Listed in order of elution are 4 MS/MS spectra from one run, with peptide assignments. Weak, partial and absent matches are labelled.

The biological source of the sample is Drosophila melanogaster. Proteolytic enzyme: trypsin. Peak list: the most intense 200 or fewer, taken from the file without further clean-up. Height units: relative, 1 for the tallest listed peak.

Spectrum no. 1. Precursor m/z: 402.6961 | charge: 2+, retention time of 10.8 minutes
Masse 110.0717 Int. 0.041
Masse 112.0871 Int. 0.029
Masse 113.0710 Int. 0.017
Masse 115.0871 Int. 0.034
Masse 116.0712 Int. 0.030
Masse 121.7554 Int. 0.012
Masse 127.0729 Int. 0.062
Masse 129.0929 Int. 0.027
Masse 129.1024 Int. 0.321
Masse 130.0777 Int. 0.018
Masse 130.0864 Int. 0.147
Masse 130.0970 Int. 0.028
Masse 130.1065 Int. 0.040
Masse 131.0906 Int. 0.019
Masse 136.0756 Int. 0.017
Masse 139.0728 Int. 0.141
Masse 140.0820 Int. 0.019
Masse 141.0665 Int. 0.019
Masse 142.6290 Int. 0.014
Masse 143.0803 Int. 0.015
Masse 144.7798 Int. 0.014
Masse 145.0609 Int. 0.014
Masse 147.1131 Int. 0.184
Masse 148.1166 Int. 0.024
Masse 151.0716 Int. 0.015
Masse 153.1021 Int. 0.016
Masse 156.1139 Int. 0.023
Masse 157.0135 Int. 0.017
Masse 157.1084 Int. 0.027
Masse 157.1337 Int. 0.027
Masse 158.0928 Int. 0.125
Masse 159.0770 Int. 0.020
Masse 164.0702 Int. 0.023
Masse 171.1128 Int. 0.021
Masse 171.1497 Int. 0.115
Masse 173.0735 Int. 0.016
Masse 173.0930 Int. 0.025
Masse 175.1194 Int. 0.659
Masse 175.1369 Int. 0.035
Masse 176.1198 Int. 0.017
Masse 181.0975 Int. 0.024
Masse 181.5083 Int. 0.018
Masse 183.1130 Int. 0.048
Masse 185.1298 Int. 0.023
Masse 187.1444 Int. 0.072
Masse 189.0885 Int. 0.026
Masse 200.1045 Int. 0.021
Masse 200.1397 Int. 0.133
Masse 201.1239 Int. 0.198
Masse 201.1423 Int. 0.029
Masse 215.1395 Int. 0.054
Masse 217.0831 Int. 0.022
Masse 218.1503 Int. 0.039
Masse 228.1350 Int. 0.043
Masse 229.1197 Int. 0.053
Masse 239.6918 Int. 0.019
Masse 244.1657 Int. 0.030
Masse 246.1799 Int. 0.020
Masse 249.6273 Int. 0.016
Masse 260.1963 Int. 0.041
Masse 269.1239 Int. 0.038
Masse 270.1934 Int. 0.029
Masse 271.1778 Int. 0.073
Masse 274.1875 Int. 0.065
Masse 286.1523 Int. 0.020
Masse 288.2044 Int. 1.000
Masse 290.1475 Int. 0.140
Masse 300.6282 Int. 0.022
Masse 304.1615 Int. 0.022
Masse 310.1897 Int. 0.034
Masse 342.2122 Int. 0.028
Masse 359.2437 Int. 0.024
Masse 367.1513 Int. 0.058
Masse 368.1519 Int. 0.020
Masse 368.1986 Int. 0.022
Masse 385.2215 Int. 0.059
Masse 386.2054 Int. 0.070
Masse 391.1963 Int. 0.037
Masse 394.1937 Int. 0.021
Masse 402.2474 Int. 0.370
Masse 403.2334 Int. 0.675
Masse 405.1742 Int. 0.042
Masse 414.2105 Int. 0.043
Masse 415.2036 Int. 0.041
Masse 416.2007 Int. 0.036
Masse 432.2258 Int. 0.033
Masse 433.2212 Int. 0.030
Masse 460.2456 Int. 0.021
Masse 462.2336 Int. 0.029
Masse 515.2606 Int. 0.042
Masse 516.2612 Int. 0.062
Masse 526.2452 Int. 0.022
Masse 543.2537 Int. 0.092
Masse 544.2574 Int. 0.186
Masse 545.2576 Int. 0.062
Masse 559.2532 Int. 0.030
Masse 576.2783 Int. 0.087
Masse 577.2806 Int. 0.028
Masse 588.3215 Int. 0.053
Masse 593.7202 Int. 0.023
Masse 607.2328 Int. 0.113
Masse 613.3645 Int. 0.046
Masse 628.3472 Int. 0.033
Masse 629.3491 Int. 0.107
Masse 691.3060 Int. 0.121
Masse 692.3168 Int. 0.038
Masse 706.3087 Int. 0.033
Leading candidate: LDNASER
Estimated probability: 0.90
Organism: Drosophila melanogaster
Annotation:
R-17 immonium 112.0871
y1-18 157.1084
y1-17 158.0928
y1 175.1194
a2 201.1239
b2 229.1197
y2-18 286.1523
y2 304.1615
y3 391.1963
y4 462.2336
y5-17 559.2532
y5 576.2783
y5 13C 577.2806
y6 691.3060

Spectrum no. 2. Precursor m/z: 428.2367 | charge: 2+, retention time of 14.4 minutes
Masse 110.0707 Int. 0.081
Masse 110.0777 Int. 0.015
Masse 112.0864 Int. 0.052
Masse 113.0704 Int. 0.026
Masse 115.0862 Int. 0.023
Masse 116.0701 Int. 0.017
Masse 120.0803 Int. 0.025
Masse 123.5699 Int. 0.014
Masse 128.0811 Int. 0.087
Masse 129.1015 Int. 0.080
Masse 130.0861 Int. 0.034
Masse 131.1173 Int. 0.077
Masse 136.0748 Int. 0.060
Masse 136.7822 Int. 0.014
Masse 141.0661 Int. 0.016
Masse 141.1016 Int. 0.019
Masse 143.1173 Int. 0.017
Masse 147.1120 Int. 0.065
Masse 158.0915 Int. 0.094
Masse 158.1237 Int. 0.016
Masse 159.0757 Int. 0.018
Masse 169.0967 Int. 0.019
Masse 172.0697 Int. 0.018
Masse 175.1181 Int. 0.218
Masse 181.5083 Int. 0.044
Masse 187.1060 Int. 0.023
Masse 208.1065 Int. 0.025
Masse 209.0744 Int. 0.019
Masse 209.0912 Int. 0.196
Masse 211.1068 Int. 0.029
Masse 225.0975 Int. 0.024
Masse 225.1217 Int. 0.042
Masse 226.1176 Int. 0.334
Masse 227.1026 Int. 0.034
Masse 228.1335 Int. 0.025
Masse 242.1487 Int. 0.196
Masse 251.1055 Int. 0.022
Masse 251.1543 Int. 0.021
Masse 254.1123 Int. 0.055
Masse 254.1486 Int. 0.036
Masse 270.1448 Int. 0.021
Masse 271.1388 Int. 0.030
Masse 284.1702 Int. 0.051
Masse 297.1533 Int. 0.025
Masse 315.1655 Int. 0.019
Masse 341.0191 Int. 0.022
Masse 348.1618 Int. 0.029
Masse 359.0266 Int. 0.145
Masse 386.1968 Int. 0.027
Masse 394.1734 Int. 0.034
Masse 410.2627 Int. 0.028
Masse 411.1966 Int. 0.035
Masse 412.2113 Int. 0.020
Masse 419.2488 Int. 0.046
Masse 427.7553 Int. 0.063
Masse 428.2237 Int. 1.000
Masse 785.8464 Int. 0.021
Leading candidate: not identified

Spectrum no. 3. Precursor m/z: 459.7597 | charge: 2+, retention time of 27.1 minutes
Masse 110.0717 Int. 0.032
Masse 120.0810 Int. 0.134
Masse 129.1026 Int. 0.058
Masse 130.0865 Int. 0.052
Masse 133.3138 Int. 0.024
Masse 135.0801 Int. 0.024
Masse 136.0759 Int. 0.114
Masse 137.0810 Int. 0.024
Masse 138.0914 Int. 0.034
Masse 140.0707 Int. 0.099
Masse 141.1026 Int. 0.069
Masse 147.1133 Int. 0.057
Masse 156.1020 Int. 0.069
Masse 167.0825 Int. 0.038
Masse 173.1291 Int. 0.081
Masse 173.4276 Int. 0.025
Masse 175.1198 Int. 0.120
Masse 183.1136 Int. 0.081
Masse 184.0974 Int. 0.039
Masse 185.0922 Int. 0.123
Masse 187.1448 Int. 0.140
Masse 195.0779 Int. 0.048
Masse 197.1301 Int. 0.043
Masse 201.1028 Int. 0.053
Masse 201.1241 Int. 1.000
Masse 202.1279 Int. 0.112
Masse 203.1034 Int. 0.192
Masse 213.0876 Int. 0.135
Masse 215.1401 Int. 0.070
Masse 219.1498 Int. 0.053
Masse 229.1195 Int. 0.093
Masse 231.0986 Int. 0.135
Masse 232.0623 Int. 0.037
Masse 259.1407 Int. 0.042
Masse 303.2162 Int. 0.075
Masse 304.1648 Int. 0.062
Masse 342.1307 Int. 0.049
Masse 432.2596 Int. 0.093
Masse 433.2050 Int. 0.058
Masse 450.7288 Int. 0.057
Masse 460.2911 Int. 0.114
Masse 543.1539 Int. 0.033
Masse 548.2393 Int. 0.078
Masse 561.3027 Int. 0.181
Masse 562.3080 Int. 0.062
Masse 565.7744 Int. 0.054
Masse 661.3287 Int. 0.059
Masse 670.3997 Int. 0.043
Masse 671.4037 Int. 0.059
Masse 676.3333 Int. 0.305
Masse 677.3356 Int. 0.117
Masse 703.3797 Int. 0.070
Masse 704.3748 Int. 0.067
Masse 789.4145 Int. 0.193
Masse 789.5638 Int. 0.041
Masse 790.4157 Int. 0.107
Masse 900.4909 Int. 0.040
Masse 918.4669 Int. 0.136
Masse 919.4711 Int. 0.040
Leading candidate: no confident match

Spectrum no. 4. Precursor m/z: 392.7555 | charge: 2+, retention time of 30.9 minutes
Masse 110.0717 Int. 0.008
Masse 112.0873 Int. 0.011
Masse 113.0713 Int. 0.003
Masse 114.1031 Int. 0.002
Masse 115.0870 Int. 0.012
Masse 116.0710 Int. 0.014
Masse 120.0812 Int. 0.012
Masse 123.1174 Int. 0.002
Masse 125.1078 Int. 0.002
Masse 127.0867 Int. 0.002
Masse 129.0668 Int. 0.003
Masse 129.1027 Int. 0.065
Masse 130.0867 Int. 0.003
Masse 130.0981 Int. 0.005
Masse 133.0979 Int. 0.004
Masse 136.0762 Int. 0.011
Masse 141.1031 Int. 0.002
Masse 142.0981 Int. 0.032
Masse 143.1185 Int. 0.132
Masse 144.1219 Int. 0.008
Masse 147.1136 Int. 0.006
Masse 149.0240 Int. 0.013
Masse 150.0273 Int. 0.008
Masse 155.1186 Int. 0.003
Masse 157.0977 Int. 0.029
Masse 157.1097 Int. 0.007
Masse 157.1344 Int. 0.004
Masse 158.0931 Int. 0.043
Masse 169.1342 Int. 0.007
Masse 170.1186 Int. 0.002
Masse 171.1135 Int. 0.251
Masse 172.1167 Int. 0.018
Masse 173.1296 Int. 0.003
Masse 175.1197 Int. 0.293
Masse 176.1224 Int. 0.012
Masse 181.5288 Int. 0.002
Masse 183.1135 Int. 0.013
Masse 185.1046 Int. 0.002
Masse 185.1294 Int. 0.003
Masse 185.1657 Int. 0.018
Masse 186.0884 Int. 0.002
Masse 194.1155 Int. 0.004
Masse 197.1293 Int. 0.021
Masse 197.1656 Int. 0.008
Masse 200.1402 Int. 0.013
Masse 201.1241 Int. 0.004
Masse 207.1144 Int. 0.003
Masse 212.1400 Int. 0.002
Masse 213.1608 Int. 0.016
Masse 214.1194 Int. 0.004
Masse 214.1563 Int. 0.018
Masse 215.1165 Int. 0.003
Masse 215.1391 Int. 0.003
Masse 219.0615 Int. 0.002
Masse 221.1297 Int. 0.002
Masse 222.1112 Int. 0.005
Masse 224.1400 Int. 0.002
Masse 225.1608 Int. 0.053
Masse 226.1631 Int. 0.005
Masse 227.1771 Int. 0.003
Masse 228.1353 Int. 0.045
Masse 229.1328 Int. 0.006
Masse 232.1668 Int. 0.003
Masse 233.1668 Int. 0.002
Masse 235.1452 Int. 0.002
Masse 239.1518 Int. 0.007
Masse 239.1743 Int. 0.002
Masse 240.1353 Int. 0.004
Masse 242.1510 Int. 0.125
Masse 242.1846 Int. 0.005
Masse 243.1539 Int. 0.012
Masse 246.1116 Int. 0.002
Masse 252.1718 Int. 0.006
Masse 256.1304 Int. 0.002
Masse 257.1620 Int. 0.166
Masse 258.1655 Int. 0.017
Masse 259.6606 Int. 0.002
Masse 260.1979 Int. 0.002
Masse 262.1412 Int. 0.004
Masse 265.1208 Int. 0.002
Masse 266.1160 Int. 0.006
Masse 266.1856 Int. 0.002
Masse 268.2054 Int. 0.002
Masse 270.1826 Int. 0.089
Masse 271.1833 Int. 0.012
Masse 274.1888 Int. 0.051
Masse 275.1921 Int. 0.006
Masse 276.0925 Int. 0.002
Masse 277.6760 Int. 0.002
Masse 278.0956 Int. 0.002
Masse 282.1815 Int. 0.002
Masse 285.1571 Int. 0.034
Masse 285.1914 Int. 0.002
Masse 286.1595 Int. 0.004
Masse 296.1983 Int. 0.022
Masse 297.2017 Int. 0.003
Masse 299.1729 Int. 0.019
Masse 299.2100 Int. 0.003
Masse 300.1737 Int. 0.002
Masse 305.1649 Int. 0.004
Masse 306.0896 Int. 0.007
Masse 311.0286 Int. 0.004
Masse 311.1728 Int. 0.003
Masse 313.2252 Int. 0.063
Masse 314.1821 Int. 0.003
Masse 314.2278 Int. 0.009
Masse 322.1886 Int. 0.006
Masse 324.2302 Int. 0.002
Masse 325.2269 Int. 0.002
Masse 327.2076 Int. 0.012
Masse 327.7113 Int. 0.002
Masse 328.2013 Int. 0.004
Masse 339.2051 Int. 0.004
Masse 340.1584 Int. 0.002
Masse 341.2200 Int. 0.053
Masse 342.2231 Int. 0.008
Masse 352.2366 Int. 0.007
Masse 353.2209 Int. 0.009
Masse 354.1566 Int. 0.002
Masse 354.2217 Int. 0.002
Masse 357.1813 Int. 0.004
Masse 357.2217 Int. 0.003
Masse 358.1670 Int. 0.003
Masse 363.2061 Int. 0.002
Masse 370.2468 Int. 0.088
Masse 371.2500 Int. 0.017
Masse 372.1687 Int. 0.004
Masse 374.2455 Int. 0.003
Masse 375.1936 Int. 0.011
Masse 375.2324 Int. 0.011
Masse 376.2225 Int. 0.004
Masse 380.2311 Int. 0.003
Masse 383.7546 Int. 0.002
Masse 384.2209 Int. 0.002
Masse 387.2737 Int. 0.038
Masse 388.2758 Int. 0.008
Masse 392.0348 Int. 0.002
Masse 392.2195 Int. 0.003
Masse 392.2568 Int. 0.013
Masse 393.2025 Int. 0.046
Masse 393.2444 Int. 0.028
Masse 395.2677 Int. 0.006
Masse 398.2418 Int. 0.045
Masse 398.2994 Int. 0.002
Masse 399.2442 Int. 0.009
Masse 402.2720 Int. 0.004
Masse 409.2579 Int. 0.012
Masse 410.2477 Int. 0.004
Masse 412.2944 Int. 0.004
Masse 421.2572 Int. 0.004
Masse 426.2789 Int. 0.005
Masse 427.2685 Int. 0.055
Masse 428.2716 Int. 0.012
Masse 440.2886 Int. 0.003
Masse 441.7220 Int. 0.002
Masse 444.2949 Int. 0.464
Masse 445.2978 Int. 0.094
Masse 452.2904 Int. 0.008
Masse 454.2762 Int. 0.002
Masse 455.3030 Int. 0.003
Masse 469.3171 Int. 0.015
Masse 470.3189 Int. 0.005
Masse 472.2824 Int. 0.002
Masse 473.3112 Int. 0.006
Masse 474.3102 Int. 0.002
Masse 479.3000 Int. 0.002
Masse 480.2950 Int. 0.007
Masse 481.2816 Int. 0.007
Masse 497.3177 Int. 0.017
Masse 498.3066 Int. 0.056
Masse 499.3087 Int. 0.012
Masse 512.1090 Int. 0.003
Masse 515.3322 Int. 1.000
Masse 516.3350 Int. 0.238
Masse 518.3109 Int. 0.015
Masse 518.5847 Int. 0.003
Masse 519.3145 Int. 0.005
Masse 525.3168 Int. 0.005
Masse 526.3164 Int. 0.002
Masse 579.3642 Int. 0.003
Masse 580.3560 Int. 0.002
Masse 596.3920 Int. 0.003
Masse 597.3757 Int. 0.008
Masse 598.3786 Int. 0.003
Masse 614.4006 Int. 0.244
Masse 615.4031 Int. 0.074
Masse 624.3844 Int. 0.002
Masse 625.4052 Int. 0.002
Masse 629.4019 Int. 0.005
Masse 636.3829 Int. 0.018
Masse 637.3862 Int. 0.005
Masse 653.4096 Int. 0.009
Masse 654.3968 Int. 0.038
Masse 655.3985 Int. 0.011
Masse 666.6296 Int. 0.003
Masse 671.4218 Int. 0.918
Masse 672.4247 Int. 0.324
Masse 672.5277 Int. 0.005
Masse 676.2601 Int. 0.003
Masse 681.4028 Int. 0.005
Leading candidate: LGVAGLVR
Estimated probability: 0.95
Annotation:
R-17 immonium 112.0873
int(AG) 129.0668
int(GV-28) 129.1027
a2 143.1185
a2 13C 144.1219
int(GV) 157.0977
y1-18 157.1097
y1-17 158.0931
b2 171.1135
b2 13C 172.1167
y1 175.1197
y1 13C 176.1224
int(LV-28) 185.1657
int(LV) 213.1608
int(GVA) 228.1353
int(AGL) 242.1510
a3 242.1846
int(AGL) 13C 243.1539
b3-18 252.1718
y2-17 257.1620
y2-17 13C 258.1655
b3 270.1826
b3 13C 271.1833
y2 274.1888
y2 13C 275.1921
int(GVAG) 285.1571
int(GVAG) 13C 286.1595
a4 313.2252
a4 13C 314.2278
b4 341.2200
b4 13C 342.2231
y3-17 370.2468
y3-17 13C 371.2500
b5-18 380.2311
precursor-18(2+) 383.7546
y3 387.2737
y3 13C 388.2758
b5 398.2418
b5 13C 399.2442
y4-17 427.2685
y4-17 13C 428.2716
y4 444.2949
y4 13C 445.2978
y5-17 498.3066
y5-17 13C 499.3087
y5 515.3322
y5 13C 516.3350
y6-17 597.3757
y6-17 13C 598.3786
y6 614.4006
y6 13C 615.4031
y7-17 654.3968
y7-17 13C 655.3985
y7 671.4218
y7 13C 672.4247